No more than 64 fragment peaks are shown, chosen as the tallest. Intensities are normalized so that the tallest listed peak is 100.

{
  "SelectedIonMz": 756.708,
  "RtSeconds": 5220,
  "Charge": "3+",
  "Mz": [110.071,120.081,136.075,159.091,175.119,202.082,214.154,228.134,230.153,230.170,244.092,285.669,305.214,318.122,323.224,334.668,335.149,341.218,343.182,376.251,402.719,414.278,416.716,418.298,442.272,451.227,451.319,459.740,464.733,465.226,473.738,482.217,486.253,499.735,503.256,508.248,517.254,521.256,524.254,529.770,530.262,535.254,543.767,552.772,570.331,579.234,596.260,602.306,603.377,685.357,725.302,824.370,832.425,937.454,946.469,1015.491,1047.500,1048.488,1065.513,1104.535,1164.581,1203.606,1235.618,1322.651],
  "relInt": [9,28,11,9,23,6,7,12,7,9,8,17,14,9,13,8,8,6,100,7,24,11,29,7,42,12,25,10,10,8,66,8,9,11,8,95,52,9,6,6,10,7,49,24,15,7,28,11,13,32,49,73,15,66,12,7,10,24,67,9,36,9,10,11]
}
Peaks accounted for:
110.07 imm. H
120.08 imm. F
175.12 y1
202.08 int(NS)
228.13 int(VQ)
244.09 int(QD)
285.67 b2 2+
305.21 tag ion
318.12 y2-NH3
334.67 b3-NH3 2+
335.15 y2
341.22 int(VQL)
343.18 b3 2+
414.28 a1
416.72 b4 2+
442.27 b1
464.73 b5-H2O 2+
465.23 b5-NH3 2+
473.74 b5 2+
482.22 y3
508.25 b6-H2O 2+
517.25 b6 2+
524.25 y8-H2O 2+
543.77 b7-H2O 2+
552.77 b7 2+
570.33 b2
579.23 y4-NH3
596.26 y4
602.31 b8 2+
685.36 b3
725.30 y5
824.37 y6
832.43 b4
937.45 y7
946.47 b5
1015.49 b6-H2O
1047.50 b15 2+
1048.49 y8-NH3
1065.51 y8
1104.54 b7
1164.58 y9
1203.61 b8
1235.62 y10
1322.65 y11
Ranked matches:
1) [TMTpro]-HQDFNSAVQLVENFC[Carbamidomethyl]R, firm, 99%
Elemental formula: C92[13C]7H151N27[15N]2O30S
Backbone bonds with an ion: 15 of 15
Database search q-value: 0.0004
Protein: Prothrombin (F2, P00734)
Location: 248-263
Neutral mass: 2267.102 Da

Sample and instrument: Derived from Homo sapiens. Digestion of the proteins employed trypsin. The instrument was Orbitrap Exploris 480, and the fragmentation method was HCD.